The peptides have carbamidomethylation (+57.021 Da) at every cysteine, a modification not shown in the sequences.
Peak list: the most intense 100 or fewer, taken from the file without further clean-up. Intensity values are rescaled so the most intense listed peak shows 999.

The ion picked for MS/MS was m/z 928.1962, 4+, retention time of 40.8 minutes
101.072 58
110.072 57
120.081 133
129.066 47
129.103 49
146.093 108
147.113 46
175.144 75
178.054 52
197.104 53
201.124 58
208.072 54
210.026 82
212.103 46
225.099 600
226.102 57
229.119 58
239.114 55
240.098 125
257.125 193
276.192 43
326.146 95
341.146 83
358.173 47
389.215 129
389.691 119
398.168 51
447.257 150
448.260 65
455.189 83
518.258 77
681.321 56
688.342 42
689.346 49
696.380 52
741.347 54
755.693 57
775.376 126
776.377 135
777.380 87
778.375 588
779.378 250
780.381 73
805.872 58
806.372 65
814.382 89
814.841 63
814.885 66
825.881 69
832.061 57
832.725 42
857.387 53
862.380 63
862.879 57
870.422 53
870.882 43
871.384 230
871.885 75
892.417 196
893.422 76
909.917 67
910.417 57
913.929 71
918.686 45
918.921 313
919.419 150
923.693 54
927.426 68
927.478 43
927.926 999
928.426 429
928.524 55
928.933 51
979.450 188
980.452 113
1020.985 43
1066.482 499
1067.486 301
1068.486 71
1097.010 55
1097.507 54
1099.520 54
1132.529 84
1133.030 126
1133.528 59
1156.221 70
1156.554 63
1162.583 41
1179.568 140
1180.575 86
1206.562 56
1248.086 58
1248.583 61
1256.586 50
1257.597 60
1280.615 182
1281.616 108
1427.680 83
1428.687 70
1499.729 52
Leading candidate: ESQKSHTITRPLESDEDEKAFTISSNPYENQK as its M+1 isotope [85%]
Modified residues: none
Formula: C157H246N44O60
Theoretical neutral mass: 3707.7551 Da
Explained intensity: 36%
Bonds covered: 11 of 31
From protein: Paternally-expressed gene 3 protein (PEG3, Q9GZU2)
Species: Homo sapiens
Precursor neutral mass: 3708.756 Da (M+1 peak)
Residues the ladder does not order: E1-A20, N30-Q31
Annotated peaks: 101.072 imm(Q); 110.072 imm(H); 120.081 imm(F); 129.103 y1-H2O; 147.113 y1; 326.146 int. SHT; 389.215 y3; 389.691 y6²⁺; 518.258 y4; 681.321 y5; 741.347 y13-NH3²⁺; 778.375 y6; 779.378 y6 isotope; 780.381 y6 2nd isotope; 892.417 y7; 893.422 y7 isotope; 923.693 parent-NH3⁴⁺; 979.450 y8; 980.452 y8 isotope; 1066.482 y9; 1067.486 y9 isotope; 1068.486 y9 2nd isotope; 1179.568 y10; 1180.575 y10 isotope; 1280.615 y11; 1281.616 y11 isotope; 1427.680 y12; 1428.687 y12 isotope

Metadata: Origin (species): Homo sapiens. Recorded for this sample: strain: U2OS; material: cells; method: Q Exactive HF; fraction: F1. The fragments were produced by HCD.